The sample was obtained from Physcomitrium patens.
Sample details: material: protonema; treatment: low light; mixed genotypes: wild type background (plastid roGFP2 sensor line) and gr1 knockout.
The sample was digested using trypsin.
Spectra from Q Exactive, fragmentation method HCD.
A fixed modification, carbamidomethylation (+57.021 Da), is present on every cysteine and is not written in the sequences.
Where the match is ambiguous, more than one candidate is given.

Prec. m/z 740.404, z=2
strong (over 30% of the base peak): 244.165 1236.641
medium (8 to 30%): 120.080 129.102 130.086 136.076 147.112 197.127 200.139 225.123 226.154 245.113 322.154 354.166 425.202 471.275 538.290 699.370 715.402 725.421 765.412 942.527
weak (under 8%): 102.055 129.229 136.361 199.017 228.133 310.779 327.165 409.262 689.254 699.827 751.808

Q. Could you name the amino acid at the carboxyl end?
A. Lysine, written K.

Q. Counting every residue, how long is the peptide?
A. Peptide length = 13 residues.

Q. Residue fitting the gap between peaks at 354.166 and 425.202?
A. The peaks are 71.036 apart, matching alanine (A) with residue mass 71.037.

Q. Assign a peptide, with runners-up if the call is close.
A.
* [Gln->pyro-Glu]-QLEALNIVEKDPK (0.99)

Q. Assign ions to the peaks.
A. [(102.055, "imm E"), (129.102, "y1-18"), (130.086, "y1-17"), (147.112, "y1"), (197.127, "a2"), (200.139, "internal-LN-28"), (225.123, "b2"), (226.154, "y2-18"), (228.133, "internal-LN"), (244.165, "y2"), (354.166, "b3"), (425.202, "b4"), (538.290, "b5"), (715.402, "y6"), (765.412, "b7"), (942.527, "y8"), (1236.641, "b11")]

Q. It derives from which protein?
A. 40S ribosomal protein S19 (LOC112294075, A9SNK0), residues 105 to 117 (not unique: other genes encoding it, 1).

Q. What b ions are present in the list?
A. b2, b3, b4, b5, b7 and b11.

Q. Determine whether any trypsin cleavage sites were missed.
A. The sequence shows 1: after K10.